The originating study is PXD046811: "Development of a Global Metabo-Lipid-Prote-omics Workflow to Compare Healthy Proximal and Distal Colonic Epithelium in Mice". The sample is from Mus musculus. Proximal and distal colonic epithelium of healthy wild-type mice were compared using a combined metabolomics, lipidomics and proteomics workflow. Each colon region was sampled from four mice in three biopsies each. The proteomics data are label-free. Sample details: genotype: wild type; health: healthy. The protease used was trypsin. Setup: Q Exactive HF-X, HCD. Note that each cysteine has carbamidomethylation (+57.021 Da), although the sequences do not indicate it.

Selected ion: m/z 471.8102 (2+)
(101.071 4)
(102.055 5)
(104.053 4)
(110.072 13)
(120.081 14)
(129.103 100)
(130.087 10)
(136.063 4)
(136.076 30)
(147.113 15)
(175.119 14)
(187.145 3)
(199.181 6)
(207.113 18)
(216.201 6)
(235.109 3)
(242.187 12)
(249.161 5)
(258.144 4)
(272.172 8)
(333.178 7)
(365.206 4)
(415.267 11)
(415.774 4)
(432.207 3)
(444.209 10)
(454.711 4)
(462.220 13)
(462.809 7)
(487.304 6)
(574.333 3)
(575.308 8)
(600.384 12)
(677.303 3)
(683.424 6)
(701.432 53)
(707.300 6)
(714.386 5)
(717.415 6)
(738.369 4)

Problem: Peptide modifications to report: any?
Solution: Nope.

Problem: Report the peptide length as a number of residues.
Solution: Residue count: 8.

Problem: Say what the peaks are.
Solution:
175.119 → y1
242.187 → b2
415.267 → y7++
462.809 → p-H2O++
487.304 → y4
600.384 → y5
683.424 → y6-H2O
701.432 → y6

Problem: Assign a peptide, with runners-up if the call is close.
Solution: LKTINVVR - very strong

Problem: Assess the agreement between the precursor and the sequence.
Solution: The calculated m/z is 471.8084, so the error is +3.9 ppm.

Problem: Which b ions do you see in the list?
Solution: b2.

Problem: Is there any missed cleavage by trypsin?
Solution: Missed sites: 1, after K2.

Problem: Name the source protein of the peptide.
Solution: Enoyl-[acyl-carrier-protein] reductase, mitochondrial (Mecr, Q9DCS3), residues 209 to 216.